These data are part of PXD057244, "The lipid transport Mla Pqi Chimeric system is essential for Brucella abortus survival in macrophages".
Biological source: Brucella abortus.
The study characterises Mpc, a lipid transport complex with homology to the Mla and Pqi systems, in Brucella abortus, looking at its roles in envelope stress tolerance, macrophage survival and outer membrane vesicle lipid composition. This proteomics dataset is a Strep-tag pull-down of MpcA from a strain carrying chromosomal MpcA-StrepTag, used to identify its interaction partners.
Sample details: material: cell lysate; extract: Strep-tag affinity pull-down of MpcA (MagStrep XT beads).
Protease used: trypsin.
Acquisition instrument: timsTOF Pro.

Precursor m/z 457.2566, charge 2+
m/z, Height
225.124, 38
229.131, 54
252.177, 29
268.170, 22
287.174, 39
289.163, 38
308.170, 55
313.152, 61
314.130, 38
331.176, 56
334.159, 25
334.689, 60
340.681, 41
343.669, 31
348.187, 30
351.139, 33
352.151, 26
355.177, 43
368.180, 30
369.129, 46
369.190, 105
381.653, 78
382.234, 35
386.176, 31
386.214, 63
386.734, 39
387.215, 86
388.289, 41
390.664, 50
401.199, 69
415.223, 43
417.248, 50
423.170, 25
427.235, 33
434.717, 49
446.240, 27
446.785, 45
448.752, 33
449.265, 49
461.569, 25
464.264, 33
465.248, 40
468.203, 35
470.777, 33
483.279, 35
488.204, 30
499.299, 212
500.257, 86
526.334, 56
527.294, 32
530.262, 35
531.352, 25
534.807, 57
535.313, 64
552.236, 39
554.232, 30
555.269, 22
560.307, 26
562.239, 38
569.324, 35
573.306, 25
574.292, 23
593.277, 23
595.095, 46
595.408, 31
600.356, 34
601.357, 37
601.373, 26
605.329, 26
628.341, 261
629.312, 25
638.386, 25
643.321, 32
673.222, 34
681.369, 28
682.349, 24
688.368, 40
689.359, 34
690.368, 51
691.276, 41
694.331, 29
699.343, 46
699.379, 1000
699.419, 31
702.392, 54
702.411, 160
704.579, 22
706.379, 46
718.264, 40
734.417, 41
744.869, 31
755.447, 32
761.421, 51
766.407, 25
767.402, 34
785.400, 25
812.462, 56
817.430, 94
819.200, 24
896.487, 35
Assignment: TIAEIPNR (prob. 99%)
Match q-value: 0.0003 | Observed mass: 912.499 Da | Order not fixed by the main ion series: N7-R8
Annotated peaks:
  289.16 y2
  369.19 y3-NH3
  386.21 y3
  415.22 b4
  499.30 y4
  628.34 y5
  681.37 y6-H2O
  682.35 y6-NH3
  699.38 y6
  812.46 y7